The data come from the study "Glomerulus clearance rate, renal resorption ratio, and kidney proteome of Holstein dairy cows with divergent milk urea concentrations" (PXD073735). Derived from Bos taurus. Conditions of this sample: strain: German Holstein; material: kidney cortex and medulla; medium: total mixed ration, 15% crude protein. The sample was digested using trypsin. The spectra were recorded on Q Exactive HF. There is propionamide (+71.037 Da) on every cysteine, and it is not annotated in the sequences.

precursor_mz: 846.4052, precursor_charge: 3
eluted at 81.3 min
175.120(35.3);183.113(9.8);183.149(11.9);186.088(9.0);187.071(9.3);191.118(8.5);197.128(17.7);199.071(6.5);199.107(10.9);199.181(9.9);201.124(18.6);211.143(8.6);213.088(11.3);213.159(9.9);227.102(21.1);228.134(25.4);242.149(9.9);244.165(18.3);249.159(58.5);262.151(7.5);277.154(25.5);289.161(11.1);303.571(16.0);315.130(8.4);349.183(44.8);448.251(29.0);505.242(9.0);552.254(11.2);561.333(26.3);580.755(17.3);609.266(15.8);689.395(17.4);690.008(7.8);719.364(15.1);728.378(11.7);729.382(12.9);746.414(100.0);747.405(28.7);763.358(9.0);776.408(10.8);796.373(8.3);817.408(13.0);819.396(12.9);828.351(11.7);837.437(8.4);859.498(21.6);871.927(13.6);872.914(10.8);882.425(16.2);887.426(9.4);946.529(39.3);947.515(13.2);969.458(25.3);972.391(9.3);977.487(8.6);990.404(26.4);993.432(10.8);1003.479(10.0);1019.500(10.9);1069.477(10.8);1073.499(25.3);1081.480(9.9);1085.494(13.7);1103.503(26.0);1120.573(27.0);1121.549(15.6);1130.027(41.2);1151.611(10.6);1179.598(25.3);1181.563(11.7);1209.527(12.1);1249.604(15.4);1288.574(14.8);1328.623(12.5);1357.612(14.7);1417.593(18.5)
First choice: TPELGDDDFLGGAECSLGQIVSSR - very likely, 90%
Mods: only the fixed ones; Monoisotopic mass: 2536.1751 Da; Matched intensity: 39%; Bonds covered: 14 of 23; Observed mass: 2536.194 Da
Matched peaks: y1 175.12, internal GGA 186.09, b2 199.11, internal LGG 228.13, y2 262.15, internal GGAE 315.13, y3 349.18, y4 448.25, y5 561.33, y6 689.40, y7-NH3 729.38, y7 746.41, y8 859.50, y9 946.53, b9-H2O 972.39, b9 990.40, b10 1103.50, y10 1120.57, y11 1249.60, b13 1288.57, b14 1417.59